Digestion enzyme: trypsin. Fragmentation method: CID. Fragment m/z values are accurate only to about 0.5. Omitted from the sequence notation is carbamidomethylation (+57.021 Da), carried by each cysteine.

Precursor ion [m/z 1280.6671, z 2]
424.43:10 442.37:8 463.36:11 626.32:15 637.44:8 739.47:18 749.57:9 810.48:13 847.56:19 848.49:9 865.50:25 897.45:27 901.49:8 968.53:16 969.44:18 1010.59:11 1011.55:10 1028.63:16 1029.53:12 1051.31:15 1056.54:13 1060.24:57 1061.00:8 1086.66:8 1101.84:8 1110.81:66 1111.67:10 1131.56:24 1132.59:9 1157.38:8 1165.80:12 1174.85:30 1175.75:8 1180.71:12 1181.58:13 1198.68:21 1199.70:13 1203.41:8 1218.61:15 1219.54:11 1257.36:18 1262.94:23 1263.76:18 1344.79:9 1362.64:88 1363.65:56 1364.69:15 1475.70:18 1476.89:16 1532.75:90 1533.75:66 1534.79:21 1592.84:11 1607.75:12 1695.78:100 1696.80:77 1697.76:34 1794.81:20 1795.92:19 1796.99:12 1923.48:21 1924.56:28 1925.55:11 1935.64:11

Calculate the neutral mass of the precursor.
With 1.00728 as the proton mass, (m/z − 1.00728) × 2 = 2559.320 Da.

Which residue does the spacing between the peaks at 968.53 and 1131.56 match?
A gap of 163.03 fits tyrosine (Y), residue mass 163.06.

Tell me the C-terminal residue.
Lysine, K.

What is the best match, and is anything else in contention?
LVQTPVQVYGLSGSYASALYSAASK
Estimated confidence: very strong, 99%
Alternative assignments: none in contention

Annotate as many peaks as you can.
442.37 -> b4 | 463.36 -> y5 | 626.32 -> y6 | 739.47 -> y7 | 810.48 -> y8 | 847.56 -> b8-18 | 865.50 -> b8 | 897.45 -> y9 | 968.53 -> y10 | 1010.59 -> b9-18 | 1028.63 -> b9 | 1029.53 -> b9 isotope | 1060.24 -> y21^2 | 1110.81 -> y22^2 | 1131.56 -> y11 | 1132.59 -> y11 isotope | 1174.85 -> y23^2 | 1180.71 -> b11-18 | 1181.58 -> b11-17 | 1198.68 -> b11 | 1199.70 -> b11 isotope | 1218.61 -> y12 | 1219.54 -> y12 isotope | 1362.64 -> y14 | 1363.65 -> y14 isotope | 1475.70 -> y15 | 1476.89 -> y15 isotope | 1532.75 -> y16 | 1533.75 -> y16 isotope | 1592.84 -> b15 | 1695.78 -> y17 | 1696.80 -> y17 isotope | 1794.81 -> y18 | 1795.92 -> y18 isotope

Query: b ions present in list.
b4, b8, b9, b11 and b15.

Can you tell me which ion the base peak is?
m/z 1695.78 is due to y17, that is, the last 17 residues (YGLSGSYASALYSAASK), charge 1+.

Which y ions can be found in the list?
y5, y6, y7, y8, y9, y10, y11, y12, y14, y15, y16, y17, y18, y21, y22 and y23.

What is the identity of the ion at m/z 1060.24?
m/z 1060.24 is labelled y21^2, which refers to the last 21 residues (PVQVYGLSGSYASALYSAASK), charge 2+.